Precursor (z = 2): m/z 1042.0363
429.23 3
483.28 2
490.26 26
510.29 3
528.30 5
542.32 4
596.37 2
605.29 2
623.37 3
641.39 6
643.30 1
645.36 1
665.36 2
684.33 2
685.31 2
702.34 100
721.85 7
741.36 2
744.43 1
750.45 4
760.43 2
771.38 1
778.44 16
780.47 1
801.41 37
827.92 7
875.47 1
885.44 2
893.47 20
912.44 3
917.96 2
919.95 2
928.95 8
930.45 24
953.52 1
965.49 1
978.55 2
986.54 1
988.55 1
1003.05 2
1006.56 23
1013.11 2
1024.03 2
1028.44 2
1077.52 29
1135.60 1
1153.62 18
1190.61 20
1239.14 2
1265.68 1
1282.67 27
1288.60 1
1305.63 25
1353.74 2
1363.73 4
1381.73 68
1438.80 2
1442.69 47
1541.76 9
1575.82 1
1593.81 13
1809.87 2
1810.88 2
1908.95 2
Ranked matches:
1) LLSDLVHDLFQ(+0.98)VPDSEVR (confident)
Molecular formula: C93H147N23O31
Backbone bonds with an ion: 15 of 17
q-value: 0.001
Observed mass: 2082.058 Da
Stretches of unproven order: S15-E16
Fragment assignments:
b4 429.23
y4 490.26
b5 542.32
y5 605.29
b6-H2O 623.37
b6 641.39
y6-H2O 684.33
y6-NH3 685.31
y6 702.34
y12(2+) 721.85
a7 750.45
b7-H2O 760.43
y13(2+) 771.38
b7 778.44
y7 801.41
y14(2+) 827.92
b8-H2O 875.47
y15(2+) 885.44
b8 893.47
y8-H2O 912.44
y16-H2O(2+) 919.95
y16(2+) 928.95
y8 930.45
a9 978.55
b9-H2O 988.55
b9 1006.56
y9 1077.52
b10 1153.62
y10 1190.61
b11 1282.67
y11-NH3 1288.60
y11 1305.63
a12 1353.74
b12-H2O 1363.73
b12 1381.73
y12 1442.69
y13 1541.76
b14 1593.81
b16 1809.87
b16 isotope 1810.88
b17 1908.95

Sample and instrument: Protein cleavage by trypsin. Peptides were fragmented with CID and the spectra were recorded on LTQ Orbitrap Velos.